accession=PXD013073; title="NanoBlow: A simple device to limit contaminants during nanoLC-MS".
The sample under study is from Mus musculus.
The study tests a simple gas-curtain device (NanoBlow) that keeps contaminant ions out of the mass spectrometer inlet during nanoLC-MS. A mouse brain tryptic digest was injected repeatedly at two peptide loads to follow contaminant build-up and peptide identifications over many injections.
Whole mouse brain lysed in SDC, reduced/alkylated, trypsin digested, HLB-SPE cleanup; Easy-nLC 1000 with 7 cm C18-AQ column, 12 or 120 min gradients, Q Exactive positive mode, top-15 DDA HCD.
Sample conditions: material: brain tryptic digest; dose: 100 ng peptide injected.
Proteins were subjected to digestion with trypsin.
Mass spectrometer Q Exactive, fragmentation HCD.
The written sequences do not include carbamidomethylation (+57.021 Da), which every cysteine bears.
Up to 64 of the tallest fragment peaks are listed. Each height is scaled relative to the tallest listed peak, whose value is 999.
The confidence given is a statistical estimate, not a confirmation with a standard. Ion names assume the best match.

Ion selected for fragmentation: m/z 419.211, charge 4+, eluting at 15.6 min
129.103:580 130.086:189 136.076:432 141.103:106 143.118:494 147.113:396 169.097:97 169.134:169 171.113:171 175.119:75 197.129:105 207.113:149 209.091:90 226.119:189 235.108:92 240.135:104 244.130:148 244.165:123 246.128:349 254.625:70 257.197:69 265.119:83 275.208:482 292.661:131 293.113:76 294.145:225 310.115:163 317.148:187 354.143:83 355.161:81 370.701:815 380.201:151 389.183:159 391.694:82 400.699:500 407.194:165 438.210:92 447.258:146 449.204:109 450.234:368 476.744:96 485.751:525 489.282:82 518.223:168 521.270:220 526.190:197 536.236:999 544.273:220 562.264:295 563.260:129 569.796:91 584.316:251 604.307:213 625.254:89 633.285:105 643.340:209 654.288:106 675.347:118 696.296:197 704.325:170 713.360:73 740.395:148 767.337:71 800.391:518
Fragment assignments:
147.11	y1 +K
275.21	y2 +K
447.26	y4 +GD
584.32	y5 +H
292.66	y5 2+
713.36	y6 +E
800.39	y7 +S
400.70	y7 2+
450.23	y8 2+ +V
485.75	y9 2+ +A
521.27	y10 2+ +A
569.80	y11 2+ +P
380.20	y11 3+
244.13	b2 +DK
407.19	b3 +Y
536.24	b4 +E
633.29	b5 +P
317.15	b5 2+
704.33	b6 +A
129.10	y1-H2O
130.09	y1-NH3
257.20	y2-H2O
391.69	y7-H2O 2+
476.74	y9-H2O 2+
226.12	b2-H2O
389.18	b3-H2O
518.22	b4-H2O
141.10	int PA-CO
143.12	int AV-CO
169.10	int PA
171.11	int AV
240.14	int PAA
265.12	int YE-CO
293.11	int YE
310.12	int HGD
354.14	int SEH
438.21	int HGDK
136.08	Y immonium
Ranked matches:
1) DKYEPAAVSEHGDKK (very strong)
Modifications: none
Formula: C72H112N20O26
Calculated mass: 1672.8057 Da
Matched intensity: 67%
Cleavages seen: 12 of 14
Protein's organism: Mus musculus
Observed mass: 1672.815 Da
Order not shown by the fragments: D1-K2, G12-D13